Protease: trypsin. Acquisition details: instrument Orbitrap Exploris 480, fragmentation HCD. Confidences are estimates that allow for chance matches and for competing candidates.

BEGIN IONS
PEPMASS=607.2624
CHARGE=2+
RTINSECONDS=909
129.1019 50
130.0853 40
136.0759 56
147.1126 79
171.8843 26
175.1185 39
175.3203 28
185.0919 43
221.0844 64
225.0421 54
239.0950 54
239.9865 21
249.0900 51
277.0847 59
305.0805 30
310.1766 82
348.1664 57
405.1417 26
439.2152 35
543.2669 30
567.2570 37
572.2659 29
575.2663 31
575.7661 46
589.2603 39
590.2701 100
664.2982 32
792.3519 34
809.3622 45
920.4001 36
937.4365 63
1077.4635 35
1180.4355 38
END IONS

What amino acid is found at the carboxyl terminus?
Lysine, written K.

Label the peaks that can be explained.
147.1126 y1 | 310.1766 y2 | 439.2152 y3 | 937.4365 y7 | 277.0847 b2 | 405.1417 b3 | 129.1019 y1-H2O | 130.0853 y1-NH3 | 664.2982 y5-NH3 | 792.3519 y6-NH3 | 920.4001 y7-NH3 | 249.0900 a2 | 136.0759 Y immonium

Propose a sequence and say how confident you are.
M[Oxidation]EQQNQEYK (confident)

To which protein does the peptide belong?
Keratin, type I cytoskeletal 14 (KRT14, P02533), residues 391 to 399 (shared; other genes: 1).

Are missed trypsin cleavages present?
It has none.

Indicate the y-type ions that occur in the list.
y1, y2, y3 and y7.

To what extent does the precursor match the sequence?
The calculated m/z is 607.2613, so the error is +1.8 ppm.